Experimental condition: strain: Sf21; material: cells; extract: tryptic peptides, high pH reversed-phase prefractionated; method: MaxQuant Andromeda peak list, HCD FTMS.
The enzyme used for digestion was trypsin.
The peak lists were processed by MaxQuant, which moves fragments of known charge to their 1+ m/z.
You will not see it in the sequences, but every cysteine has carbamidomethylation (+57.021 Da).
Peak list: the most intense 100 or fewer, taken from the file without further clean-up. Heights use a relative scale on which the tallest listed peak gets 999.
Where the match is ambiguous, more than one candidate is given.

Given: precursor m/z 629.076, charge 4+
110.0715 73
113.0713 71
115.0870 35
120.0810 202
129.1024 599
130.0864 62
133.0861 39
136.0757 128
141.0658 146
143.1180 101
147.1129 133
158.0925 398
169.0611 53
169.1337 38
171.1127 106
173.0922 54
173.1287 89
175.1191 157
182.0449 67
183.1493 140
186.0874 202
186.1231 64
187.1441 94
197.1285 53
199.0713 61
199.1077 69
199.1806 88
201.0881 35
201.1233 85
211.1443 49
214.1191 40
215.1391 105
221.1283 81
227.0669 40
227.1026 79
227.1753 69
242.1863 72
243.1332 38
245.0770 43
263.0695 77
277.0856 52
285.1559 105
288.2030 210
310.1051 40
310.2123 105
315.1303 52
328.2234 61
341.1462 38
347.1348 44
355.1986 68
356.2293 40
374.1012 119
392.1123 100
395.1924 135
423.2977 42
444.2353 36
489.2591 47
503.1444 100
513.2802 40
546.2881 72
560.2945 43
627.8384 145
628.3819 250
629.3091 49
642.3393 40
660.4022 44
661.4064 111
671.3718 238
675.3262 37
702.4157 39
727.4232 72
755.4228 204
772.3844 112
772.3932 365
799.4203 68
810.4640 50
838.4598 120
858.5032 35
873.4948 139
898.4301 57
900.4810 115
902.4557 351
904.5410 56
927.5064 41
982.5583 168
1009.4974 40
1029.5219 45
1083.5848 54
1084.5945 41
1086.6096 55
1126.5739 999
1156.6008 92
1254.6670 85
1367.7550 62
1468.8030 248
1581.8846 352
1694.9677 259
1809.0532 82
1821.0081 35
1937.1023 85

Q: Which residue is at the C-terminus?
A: R, that is, arginine.

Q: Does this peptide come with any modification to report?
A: Yes, report oxidation on M5.

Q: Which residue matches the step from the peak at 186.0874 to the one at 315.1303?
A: Delta = 129.0429; match: glutamate (E) (residue mass 129.0426).

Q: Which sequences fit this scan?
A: NAEDM[+15.9949]ELLLTIKPEKPEEEIR
Estimated probability: 0.99

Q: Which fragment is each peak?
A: y9 1126.5739 | a2 158.0925 | y13 1581.8846 | y14 1694.9677 | y12 1468.8030 | y2 288.2030 | b2 186.0874 | y1 175.1191 | int EDM[+15.9949]-H2O 374.1012 | y7 900.4810 | y6 772.3844 | int LLT-H2O 310.2123 | int EDM[+15.9949] 392.1123 | y10 1254.6670 | y16 1937.1023 | y4 546.2881 | int KPE 355.1986 | y11 1367.7550 | int LLT 328.2234 | b2-NH3 169.0611 | b3 315.1303 | y8 1029.5219 | y5 675.3262

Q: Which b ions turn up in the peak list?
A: b2 and b3.